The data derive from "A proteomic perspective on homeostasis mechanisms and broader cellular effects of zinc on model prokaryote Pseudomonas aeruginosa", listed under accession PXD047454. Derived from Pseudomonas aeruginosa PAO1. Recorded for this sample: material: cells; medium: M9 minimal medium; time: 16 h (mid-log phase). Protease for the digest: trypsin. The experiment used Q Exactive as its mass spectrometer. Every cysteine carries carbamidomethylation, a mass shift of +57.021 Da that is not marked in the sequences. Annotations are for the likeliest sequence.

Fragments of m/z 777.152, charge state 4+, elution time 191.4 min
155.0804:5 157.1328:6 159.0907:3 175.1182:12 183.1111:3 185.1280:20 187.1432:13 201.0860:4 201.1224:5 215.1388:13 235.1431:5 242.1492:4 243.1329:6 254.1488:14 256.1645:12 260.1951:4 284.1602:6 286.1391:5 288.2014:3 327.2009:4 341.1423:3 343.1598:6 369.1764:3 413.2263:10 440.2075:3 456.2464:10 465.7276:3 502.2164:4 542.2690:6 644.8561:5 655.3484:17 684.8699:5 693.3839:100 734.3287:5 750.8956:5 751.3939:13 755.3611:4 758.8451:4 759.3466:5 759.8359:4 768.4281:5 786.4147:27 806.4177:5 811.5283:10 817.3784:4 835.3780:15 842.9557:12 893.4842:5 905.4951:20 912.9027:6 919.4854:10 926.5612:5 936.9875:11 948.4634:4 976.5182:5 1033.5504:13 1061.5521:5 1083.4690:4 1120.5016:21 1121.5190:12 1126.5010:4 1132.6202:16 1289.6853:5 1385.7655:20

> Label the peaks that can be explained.
175.1182 y1 | 413.2263 y3 | 542.2690 y4 | 655.3484 y5 | 768.4281 y6 | 905.4951 y7 | 1033.5504 y8 | 1132.6202 y9 | 644.8561 y11^2+ | 1385.7655 y12 | 693.3839 y12^2+ | 750.8956 y13^2+ | 786.4147 y14^2+ | 842.9557 y15^2+ | 893.4842 y16^2+ | 936.9875 y17^2+ | 185.1280 b2 | 256.1645 b3 | 327.2009 b4 | 456.2464 b5 | 734.3287 b7 | 835.3780 b8 | 948.4634 b9 | 1120.5016 b11 | 684.8699 y12-17^2+ | 817.3784 b8-18 | 157.1328 a2 | 155.0804 int. PG | 183.1111 int. IS-18 | 187.1432 int. TL-28 | 201.0860 int. AE | 201.1224 int. IS | 215.1388 int. TL | 243.1329 int. IE | 254.1488 int. PGV | 286.1391 int. LGD | 341.1423 int. ADPG | 343.1598 int. AAAE | 369.1764 int. DPGV

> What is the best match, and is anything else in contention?
IAAAEYDTLGDISTLADPGVVQHLIETHR, 0.99